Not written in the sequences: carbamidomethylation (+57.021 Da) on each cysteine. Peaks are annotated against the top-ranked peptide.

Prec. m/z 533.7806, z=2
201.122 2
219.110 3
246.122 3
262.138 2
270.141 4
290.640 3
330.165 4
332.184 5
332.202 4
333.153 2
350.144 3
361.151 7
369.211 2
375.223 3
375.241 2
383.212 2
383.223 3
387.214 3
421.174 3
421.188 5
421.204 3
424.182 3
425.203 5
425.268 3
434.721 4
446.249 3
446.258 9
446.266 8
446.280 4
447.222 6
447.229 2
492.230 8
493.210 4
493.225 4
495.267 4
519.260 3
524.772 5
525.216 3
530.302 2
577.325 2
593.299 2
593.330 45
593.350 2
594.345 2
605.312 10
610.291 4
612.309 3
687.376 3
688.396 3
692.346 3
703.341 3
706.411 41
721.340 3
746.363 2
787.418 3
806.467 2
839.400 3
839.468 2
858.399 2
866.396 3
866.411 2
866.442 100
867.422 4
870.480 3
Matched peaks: 262.138 y2+ +DK | 375.223 y3+ +L | 446.258 y4+ +A | 593.330 y5+ +F | 706.411 y6+ +I | 866.442 y7+ +C | 201.122 b2+ +SL | 361.151 b3+ +C | 692.346 b6+ +IFA | 688.396 y6-H2O+ | 787.418 b7-H2O+ | 333.153 a3+ | 524.772 precursor-H2O++ | 219.110 int(FA) | 421.188 int(CIF) | 447.222 int(FALD) | 492.230 int(CIFA)
Rank 1: SLCIFALDK [secure]
Mods: only the fixed ones; Formula: C48H79N11O14S; Theoretical neutral mass: 1065.5529 Da; Bond coverage: 6 of 8; Source protein: ATP-binding protein (NEF87_004730, A0ABY6HY34); Protein positions: 188-196; Taxon: Candidatus Lokiarchaeum; Measured neutral mass: 1065.547 Da

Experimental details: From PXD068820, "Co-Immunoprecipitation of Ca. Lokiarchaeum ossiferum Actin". This sample is of Candidatus Lokiarchaeum ossiferum origin. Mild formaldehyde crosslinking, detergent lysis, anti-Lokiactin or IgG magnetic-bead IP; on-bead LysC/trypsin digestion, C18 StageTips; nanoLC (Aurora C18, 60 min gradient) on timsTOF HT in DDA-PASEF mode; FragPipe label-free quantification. Experimental condition: material: formaldehyde-crosslinked cell lysate; treatment: anti-Lokiactin antibody pull-down; extract: immunoprecipitation, on-bead digest. Proteins were subjected to digestion with trypsin. The instrument in this experiment was timsTOF HT.